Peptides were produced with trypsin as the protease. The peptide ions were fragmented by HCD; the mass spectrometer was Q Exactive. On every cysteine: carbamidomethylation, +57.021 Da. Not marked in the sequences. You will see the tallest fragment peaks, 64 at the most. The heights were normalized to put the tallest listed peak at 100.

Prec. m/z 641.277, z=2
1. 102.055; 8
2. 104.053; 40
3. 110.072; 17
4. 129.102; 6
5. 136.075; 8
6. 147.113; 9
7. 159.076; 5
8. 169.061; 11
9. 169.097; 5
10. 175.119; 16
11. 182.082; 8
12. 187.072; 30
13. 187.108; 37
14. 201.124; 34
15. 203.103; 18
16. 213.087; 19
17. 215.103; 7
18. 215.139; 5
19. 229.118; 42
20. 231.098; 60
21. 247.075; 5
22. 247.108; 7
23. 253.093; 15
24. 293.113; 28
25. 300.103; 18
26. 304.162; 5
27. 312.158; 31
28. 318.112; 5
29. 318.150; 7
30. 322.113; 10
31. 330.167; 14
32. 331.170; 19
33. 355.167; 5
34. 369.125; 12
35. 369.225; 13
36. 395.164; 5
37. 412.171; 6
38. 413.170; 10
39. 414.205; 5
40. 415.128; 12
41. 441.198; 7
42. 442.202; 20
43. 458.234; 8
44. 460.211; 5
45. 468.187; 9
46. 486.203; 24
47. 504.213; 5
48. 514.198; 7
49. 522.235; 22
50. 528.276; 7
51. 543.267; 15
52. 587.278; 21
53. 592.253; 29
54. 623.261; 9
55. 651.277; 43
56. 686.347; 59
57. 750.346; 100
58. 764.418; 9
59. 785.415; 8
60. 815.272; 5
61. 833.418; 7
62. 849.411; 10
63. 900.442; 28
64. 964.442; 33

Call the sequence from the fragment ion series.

The neutral mass of the precursor (m/z 641.277, 2+) is 1280.539 Da.

The y-ion series, read from the C-terminus, with a start of 19.018 (water plus a proton):
y1 175.119: +156.101 = R
y2 304.162: +129.043 = E
y4 522.235: +218.073 = a gap consistent with A + M(+15.99), or M + S
y5 651.277: +129.042 = E
y6 750.346: +99.069 = V
y7 849.411: +99.065 = V
y8 964.442: +115.031 = D
Spacing between the final y ion and MH+: 317.10 = a gap consistent with M + W

b series, N-terminal residue first, counted from a proton (1.007):
b? 187.072: +186.065 = a gap consistent with W, or A + D, or E + G
b? 318.112: +131.040 = M

The steps fix {186.065}MDVVE{218.073}ER, where a mass stands for residues that they leave open.

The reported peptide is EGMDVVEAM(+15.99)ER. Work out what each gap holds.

The gap of 186.065 is EG, calculated 186.064.
The gap of 218.073 is AM(+15.99), calculated 218.073.
Calculated mass 1280.538 Da; observed 1280.539 Da.

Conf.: 99%
Identified fragments: {"y6": 750.346, "y6-CH4SO": 686.347, "y5": 651.277, "imm. M": 104.053, "y8": 964.442, "b2": 187.072, "y8-CH4SO": 900.442, "y4": 522.235, "y5-CH4SO": 587.278, "b3-H2O": 300.103, "y1": 175.119, "b4-H2O": 415.128, "b2-H2O": 169.061, "y7": 849.411, "y4-CH4SO": 458.234, "y7-CH4SO": 785.415, "a1": 102.055, "b5-H2O": 514.198, "b3": 318.112, "a2": 159.076, "y2": 304.162}